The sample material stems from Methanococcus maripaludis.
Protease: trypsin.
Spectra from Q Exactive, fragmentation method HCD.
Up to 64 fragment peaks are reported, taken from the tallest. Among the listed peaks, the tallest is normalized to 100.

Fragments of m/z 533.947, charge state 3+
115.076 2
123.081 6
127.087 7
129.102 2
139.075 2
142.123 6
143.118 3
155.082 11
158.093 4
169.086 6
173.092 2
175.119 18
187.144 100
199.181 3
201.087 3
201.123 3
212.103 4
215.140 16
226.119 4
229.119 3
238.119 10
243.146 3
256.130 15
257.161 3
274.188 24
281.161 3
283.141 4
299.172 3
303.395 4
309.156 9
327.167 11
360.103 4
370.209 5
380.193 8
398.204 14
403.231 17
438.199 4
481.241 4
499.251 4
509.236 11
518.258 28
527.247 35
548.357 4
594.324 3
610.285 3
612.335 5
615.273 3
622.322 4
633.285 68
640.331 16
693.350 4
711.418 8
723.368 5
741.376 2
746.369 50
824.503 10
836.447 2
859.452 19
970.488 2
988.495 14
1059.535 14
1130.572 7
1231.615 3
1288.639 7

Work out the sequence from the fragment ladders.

Precursor m/z = 533.947, charge = 3+, neutral mass = 1598.819 Da.

y series, read from the C-terminus, starting from water plus a proton (19.018):
y1 175.119: +156.101 = R
y2 274.188: +99.069 = V
y3 403.231: +129.043 = E
y4 518.258: +115.027 = D
y5 633.285: +115.027 = D
y6 746.369: +113.084 = L/I
y7 859.452: +113.083 = L/I
y8 988.495: +129.043 = E
y9 1059.535: +71.040 = A
y10 1130.572: +71.037 = A
y11 1231.615: +101.043 = T
y12 1288.639: +57.024 = G
Subtract the last y ion from the whole peptide (MH+): 311.19 = residues left unassigned

The b series is read from the N-terminus and starts from a proton (1.007):
b2 215.140: +214.133 = a gap, perhaps L/I + T
b 612.335: +397.195 = residues left unassigned
b 741.376: +129.041 = E

b 215.140 plus y 1288.639 differs from the neutral mass plus two protons by 97.05 = P

What the steps support is (214.133 Da)PGTAAELLDDEVR; they leave the rest open. I and L are not distinguished.

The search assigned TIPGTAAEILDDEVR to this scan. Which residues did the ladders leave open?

214.133 Da is TI, whose residues add up to 214.132.
The peptide's calculated mass is 1598.815 Da.

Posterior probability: 0.99
What each peak is: int(PG-CO) 127.09; int(PG) 155.08; y1-NH3 158.09; int(TA) 173.09; y1 175.12; a2 187.14; int(AE) 201.09; int(LD-CO) 201.12; b2 215.14; int(LD) 229.12; int(PGT-H2O) 238.12; int(PGT) 256.13; y2-NH3 257.16; y2 274.19; int(PGTA) 327.17; int(DDE) 360.10; int(PGTAA) 398.20; y3 403.23; y4 518.26; int(PGTAAE) 527.25; b7-H2O 594.32; b7 612.34; y5-H2O 615.27; y5 633.29; y13²⁺ 693.35; b8-H2O 723.37; b8 741.38; y6 746.37; b9-H2O 836.45; y7 859.45; y8-H2O 970.49; y8 988.50; y9 1059.54; y10 1130.57; y11 1231.62; y12 1288.64